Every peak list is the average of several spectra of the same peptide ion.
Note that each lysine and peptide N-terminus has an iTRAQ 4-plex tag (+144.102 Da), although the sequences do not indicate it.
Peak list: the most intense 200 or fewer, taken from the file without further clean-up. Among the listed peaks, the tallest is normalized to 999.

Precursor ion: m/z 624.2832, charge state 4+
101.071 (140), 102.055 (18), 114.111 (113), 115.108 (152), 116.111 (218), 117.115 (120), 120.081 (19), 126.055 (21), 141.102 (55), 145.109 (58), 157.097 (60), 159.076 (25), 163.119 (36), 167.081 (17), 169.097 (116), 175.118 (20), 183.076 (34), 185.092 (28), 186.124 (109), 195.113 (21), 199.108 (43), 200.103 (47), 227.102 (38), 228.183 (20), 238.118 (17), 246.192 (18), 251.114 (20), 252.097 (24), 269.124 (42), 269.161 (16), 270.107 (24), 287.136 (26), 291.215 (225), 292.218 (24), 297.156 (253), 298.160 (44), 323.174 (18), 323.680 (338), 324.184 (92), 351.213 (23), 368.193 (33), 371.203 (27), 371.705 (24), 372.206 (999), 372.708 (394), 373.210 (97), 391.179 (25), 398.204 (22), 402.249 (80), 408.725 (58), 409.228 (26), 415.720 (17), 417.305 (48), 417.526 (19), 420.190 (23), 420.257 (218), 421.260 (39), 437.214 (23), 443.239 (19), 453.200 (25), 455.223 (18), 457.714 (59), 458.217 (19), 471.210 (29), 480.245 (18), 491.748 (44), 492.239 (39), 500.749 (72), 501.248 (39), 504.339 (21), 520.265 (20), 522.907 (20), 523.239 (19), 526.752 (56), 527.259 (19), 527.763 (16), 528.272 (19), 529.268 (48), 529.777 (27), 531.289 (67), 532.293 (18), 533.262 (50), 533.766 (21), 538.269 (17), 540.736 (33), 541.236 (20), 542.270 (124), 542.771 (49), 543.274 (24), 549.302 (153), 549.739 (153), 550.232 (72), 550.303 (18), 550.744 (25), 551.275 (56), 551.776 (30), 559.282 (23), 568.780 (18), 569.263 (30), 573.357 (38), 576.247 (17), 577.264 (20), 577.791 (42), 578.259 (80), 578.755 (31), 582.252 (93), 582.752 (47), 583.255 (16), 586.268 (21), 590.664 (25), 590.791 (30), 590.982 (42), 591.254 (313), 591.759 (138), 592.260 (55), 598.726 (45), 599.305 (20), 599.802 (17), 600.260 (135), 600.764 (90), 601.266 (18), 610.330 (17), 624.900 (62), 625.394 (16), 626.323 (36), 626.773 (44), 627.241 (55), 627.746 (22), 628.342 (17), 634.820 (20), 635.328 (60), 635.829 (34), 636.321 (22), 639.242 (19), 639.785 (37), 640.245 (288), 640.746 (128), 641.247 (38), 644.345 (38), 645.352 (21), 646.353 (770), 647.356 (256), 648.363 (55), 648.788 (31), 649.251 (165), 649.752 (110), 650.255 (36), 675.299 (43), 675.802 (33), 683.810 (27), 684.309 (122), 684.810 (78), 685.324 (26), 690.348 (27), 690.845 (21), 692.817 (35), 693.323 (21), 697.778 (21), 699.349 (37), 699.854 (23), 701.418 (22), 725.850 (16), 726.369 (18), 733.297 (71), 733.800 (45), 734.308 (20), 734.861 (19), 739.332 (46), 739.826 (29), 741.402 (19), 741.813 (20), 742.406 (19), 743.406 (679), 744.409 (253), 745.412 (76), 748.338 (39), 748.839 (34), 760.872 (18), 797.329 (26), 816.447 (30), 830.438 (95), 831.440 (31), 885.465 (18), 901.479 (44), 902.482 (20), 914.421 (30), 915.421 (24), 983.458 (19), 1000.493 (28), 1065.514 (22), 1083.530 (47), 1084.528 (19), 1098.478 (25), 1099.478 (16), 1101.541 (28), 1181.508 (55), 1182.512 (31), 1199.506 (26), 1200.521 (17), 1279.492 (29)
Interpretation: KSS[Phospho]QDS[Phospho]DTPAQASPPEEK (probable); alternatively KS[Phospho]SQDS[Phospho]DTPAQASPPEEK (outside chance)
Too few site-determining ions to place the modification firmly.
Formula: C89[13C]9H162N25[15N]3O43P2
Theoretical neutral mass: 2493.1039 Da
Species: Mus musculus
Peak annotations (best match): [(101.07, "immonium Q"), (102.06, "immonium E"), (114.11, "reporter"), (115.11, "reporter"), (116.11, "reporter"), (117.12, "reporter"), (141.10, "PA-CO internal"), (145.11, "tag ion"), (157.10, "SP-CO internal"), (159.08, "AS internal"), (167.08, "SP-H2O internal"), (169.10, "PA internal"), (185.09, "SP internal"), (195.11, "PP internal"), (199.11, "TP internal"), (200.10, "AQ internal"), (227.10, "PE internal"), (269.12, "QAS-H2O internal"), (287.14, "QAS internal"), (291.22, "y1"), (292.22, "y1 isotope"), (297.16, "PAQ internal"), (298.16, "PAQ internal isotope"), (323.68, "y4++"), (324.18, "y4++ isotope"), (351.21, "b4-H3PO4++"), (368.19, "PAQA internal"), (372.21, "y5++"), (372.71, "y5++ isotope"), (373.21, "y5++ 2nd isotope"), (398.20, "TPAQ internal"), (402.25, "y2-H2O"), (408.73, "b5-H3PO4++"), (409.23, "b5-H3PO4++ isotope"), (415.72, "y6++"), (417.31, "b1"), (420.26, "y2"), (421.26, "y2 isotope"), (453.20, "PPEE internal"), (455.22, "PAQAS internal"), (457.71, "b5++"), (458.22, "b5++ isotope"), (504.34, "b2"), (531.29, "y3-H2O"), (532.29, "y3-H2O isotope"), (542.27, "y9-NH3++"), (542.77, "y9-NH3++ isotope"), (543.27, "y9-NH3++ 2nd isotope"), (549.30, "y3"), (549.74, "b7-H3PO4++"), (550.23, "b7-H3PO4++ isotope"), (550.30, "y3 isotope"), (573.36, "b3-H3PO4"), (598.73, "b7++"), (600.26, "b8-H3PO4++"), (600.76, "b8-H3PO4++ isotope"), (601.27, "b8-H3PO4++ 2nd isotope"), (628.34, "y4-H2O"), (640.25, "b8-H2O++"), (640.75, "b8-H2O++ isotope"), (641.25, "b8-H2O++ 2nd isotope"), (646.35, "y4"), (647.36, "y4 isotope"), (648.36, "y4 2nd isotope"), (648.79, "b9-H3PO4++"), (649.25, "b8++"), (649.75, "b8++ isotope"), (650.26, "b8++ 2nd isotope"), (684.31, "b10-H3PO4++"), (684.81, "b10-H3PO4++ isotope"), (697.78, "b9++"), (701.42, "b4-H3PO4"), (733.30, "b10++"), (733.80, "b10++ isotope"), (734.31, "b10++ 2nd isotope"), (743.41, "y5"), (744.41, "y5 isotope"), (745.41, "y5 2nd isotope"), (748.34, "b11-H3PO4++"), (748.84, "b11-H3PO4++ isotope"), (797.33, "b11++"), (816.45, "b5-H3PO4"), (830.44, "y6"), (831.44, "y6 isotope"), (901.48, "y7"), (902.48, "y7 isotope"), (914.42, "b5"), (915.42, "b5 isotope"), (1098.48, "b7-H3PO4"), (1099.48, "b7-H3PO4 isotope"), (1279.49, "b8-H2O")]

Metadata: The sample analysed here came from Mus musculus. Fragmentation method: HCD.